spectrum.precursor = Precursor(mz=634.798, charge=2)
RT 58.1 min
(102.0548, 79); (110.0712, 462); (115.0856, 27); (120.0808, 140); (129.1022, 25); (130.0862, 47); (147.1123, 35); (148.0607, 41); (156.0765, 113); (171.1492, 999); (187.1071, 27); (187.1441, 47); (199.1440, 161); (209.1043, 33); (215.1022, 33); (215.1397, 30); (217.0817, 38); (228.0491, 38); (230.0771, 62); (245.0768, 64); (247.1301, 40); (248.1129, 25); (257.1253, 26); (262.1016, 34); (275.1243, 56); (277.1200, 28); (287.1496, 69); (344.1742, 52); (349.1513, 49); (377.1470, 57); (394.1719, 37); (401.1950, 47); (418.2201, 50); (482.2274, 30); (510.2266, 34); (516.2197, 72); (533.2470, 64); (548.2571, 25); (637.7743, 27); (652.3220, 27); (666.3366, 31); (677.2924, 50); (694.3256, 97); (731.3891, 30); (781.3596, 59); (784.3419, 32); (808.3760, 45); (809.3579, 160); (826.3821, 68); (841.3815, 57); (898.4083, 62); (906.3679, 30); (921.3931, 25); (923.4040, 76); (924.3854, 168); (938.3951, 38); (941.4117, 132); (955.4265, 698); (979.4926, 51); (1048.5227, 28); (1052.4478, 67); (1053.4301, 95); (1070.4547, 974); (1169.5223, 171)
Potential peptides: {"VVDGGFRFENE": 0.99}
Chemical formula: C56H81N15O19
Calculated mass: 1267.5833 Da
Matched intensity: 61%
Backbone bonds with an ion: 8 of 10
Observed mass: 1267.581 Da
Order not shown by the fragments: F6-R7, F8-E9
Interpreted peaks: 102.0548 (immonium E), 120.0808 (immonium F), 148.0607 (y(1)), 171.1492 (a(2)), 187.1071 (int. VD-CO), 199.1440 (b(2)), 215.1022 (int. VD), 230.0771 (int. DGG), 245.0768 (y(2)-NH3), 262.1016 (y(2)), 277.1200 (int. FE), 377.1470 (int. DGGF), 418.2201 (int. GGFR), 677.2924 (y(5)-NH3), 731.3891 (b(7)), 841.3815 (y(6)), 898.4083 (y(7)), 938.3951 (y(8)-NH3), 955.4265 (y(8)), 1052.4478 (y(9)-H2O), 1053.4301 (y(9)-NH3), 1070.4547 (y(9)), 1169.5223 (y(10))

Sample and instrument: Sample: Haloferax volcanii. Sample conditions: material: cytoplasmic extract, nickel affinity eluate; extract: His6-tag co-affinity isolation, tryptic digest. enzyme=trypsin. Spectra from LTQ Orbitrap Velos, fragmentation method HCD.